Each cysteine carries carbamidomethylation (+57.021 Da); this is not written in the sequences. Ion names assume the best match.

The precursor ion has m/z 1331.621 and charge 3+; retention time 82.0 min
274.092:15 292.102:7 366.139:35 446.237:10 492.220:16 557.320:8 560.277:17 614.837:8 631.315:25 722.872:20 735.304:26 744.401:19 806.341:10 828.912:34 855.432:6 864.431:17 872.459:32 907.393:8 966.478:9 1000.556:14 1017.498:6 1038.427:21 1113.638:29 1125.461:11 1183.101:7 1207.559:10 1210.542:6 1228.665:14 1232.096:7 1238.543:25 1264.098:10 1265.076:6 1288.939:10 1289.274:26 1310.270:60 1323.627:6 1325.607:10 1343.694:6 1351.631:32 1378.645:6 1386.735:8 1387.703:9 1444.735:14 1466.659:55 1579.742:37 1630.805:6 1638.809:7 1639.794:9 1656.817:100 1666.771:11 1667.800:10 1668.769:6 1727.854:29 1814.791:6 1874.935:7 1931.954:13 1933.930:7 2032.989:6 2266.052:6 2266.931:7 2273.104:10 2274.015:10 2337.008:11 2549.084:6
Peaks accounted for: 446.237 y4, 492.220 b4, 557.320 y10²⁺, 560.277 y5, 614.837 y11²⁺, 631.315 y6, 722.872 y13²⁺, 735.304 b6, 744.401 y7, 806.341 b7, 828.912 y15²⁺, 855.432 y8-NH3, 864.431 y16²⁺, 872.459 y8, 907.393 b8, 966.478 y18²⁺, 1000.556 y9, 1038.427 b9, 1113.638 y10, 1125.461 b10, 1207.559 y22²⁺, 1228.665 y11, 1232.096 y23-CH4SO²⁺, 1238.543 b11, 1264.098 y23²⁺, 1323.627 a12, 1325.607 prec-H2O³⁺, 1343.694 y12, 1351.631 b12, 1444.735 y13, 1466.659 b13, 1579.742 b14, 1638.809 y15-H2O, 1639.794 y15-NH3, 1656.817 y15, 1666.771 b15, 1727.854 y16, 1874.935 y17, 1931.954 y18, 2032.989 y19, 2337.008 b21, 2549.084 b23
Rank 1: YRGDQDATMSILDISM[Oxidation]M[Oxidation]TGFAPDTDDLKQLANGVDR [99%]
PTMs: oxidation on M16 and oxidation on M17
Chemical formula: C166H266N46O62S3
Share of listed intensity explained: 74%
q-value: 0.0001
Source protein: Complement C3 (C3, P01024)
Position in protein: 1392-1427
Organism: Homo sapiens
Precursor neutral mass: 3991.841 Da

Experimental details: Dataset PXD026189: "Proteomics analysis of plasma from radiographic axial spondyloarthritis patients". Sample species: Homo sapiens. Conditions of this sample: material: depleted plasma; treatment: adalimumab; clinical group: axial spondyloarthritis, non-responder. The protease used was trypsin. The peptides were measured on Q Exactive HF.